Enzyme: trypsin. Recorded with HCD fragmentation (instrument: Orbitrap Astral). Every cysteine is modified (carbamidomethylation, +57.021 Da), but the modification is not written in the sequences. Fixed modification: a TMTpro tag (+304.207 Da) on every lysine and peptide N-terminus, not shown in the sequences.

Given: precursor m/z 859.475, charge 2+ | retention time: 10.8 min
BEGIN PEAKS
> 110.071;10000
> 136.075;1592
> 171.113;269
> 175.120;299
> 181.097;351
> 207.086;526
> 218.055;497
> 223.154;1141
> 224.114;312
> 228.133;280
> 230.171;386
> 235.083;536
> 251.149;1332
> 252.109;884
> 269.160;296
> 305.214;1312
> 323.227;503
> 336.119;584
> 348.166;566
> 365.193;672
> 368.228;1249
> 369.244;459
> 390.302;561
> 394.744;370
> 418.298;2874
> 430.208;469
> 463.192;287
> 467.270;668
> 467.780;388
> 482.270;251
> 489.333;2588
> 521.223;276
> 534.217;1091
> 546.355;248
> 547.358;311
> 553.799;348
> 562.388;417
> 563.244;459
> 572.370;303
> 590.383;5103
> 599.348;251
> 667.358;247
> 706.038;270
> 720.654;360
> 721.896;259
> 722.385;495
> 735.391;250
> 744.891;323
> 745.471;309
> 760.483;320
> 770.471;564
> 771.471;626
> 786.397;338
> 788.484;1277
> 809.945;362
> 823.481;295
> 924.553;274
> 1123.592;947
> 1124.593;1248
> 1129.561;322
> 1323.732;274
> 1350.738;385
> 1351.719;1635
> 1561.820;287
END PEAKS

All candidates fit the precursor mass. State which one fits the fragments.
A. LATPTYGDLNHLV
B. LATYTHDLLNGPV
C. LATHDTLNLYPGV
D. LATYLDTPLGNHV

It's A: LATPTYGDLNHLV.

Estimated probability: 99%
Annotated peaks: 110.071 = immonium H | 136.075 = immonium Y | 223.154 = int(HL-CO) | 224.114 = int(NH-CO) | 228.133 = int(LN) | 251.149 = int(HL) | 252.109 = int(NH) | 305.214 = whole tag | 336.119 = int(YGD) | 365.193 = int(LNH) | 368.228 = y3 | 390.302 = a1 | 418.298 = b1 | 482.270 = y4 | 489.333 = b2 | 534.217 = int(PTYGD) | 562.388 = a3 | 572.370 = b3-H2O | 590.383 = b3 | 735.391 = b11-H2O^2+ | 760.483 = a5 | 770.471 = b5-H2O | 788.484 = b5 | 1123.592 = b8 | 1124.593 = b8 iso1